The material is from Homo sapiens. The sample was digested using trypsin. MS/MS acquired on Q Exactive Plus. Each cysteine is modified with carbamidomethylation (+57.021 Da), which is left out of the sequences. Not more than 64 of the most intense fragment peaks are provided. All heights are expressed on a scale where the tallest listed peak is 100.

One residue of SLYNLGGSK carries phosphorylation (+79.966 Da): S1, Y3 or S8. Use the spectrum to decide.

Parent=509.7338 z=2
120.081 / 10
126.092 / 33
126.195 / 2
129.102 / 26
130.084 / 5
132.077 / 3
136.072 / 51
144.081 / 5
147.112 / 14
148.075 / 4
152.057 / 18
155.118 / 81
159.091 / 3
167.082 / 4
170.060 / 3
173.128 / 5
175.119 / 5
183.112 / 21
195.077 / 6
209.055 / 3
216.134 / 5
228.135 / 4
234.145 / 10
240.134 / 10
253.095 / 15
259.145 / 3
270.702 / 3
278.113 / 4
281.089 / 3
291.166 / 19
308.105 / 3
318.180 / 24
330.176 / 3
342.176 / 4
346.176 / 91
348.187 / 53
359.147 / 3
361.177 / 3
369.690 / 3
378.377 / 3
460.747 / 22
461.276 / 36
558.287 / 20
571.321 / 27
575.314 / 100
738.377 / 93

The modified residue is S1: S[+79.9663]LYNLGGSK. The ion evidence from b2 at 281.089, y7(2+) at 369.690 and y7 at 738.377 matches a modified S1 and not a modification on Y3. On the basis of y4 at 348.187, y6 at 575.314 and y7 at 738.377, the site that fits is S1, not S8.

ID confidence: almost certain
Peak annotations: y1 (147.112), y2 (234.145), y3 (291.166), y4 (348.187), y5 (461.276), y6 (575.314), y7 (738.377), y7(2+) (369.690), b2 (281.089), y1-18 (129.102), y1-17 (130.084), y2-18 (216.134), y4-18 (330.176), y6-17 (558.287), y7-17(2+) (361.177), b2-98 (183.112), b3-98 (346.176), a2 (253.095), prec-98(2+) (460.747), internal NL (228.135), internal YN (278.113), internal NLGG (342.176)